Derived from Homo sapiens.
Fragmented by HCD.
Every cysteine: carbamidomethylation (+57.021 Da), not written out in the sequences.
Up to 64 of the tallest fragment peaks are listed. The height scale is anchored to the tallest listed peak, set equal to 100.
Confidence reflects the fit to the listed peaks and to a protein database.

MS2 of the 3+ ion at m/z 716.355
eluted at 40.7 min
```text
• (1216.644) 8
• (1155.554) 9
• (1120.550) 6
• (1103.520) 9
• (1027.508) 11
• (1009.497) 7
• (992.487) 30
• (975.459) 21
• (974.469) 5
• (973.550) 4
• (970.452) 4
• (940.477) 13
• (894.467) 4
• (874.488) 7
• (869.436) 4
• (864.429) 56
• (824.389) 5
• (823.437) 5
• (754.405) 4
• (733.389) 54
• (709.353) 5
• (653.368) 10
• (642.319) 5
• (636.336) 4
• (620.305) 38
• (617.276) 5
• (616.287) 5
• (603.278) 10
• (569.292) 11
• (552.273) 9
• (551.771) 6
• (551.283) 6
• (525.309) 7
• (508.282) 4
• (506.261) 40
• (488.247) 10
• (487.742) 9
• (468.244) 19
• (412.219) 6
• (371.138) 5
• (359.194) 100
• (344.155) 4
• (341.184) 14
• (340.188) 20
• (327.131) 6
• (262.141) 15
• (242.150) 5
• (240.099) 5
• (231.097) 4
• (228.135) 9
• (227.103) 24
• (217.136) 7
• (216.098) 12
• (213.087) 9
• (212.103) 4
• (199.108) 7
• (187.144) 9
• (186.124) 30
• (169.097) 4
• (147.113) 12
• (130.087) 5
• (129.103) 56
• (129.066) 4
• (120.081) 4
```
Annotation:
y1 +K 147.113
y2 +D 262.141
y3 +P 359.194
y4 +F 506.261
y5 +N 620.305
y6 +L 733.389
y7 +M 864.429
y8 +Q 992.487
y9 +Q 1120.550
b6++ 341.184
b8 +TS 869.436
b9 +A 940.477
b10 +S 1027.508
b11 +Q 1155.554
b12++ +Q 642.319
y1-H2O 129.103
y1-NH3 130.087
y4-H2O 488.247
y5-NH3 603.278
y8-H2O 974.469
y8-NH3 975.459
y8-H2O++ 487.742
y9-NH3 1103.520
y9-H2O++ 551.771
b10-H2O 1009.497
TP internal 199.108
PD internal 213.087
SQ internal 216.098
LN internal 228.135
Q[+0.9840]T internal 231.097
SQQ internal 344.155
immonium F 120.081
Interpretation: PKTPQQ[+0.9840]TSASQQMLNFPDK - 0.50 or PKTPQ[+0.9840]QTSASQQMLNFPDK - 0.45
Positional isomers that this scan does not fully resolve.
From protein: SWI/SNF complex subunit SMARCC2 (SMARCC2, Q8TAQ2) | Location: 546-564 | Taxon: Homo sapiens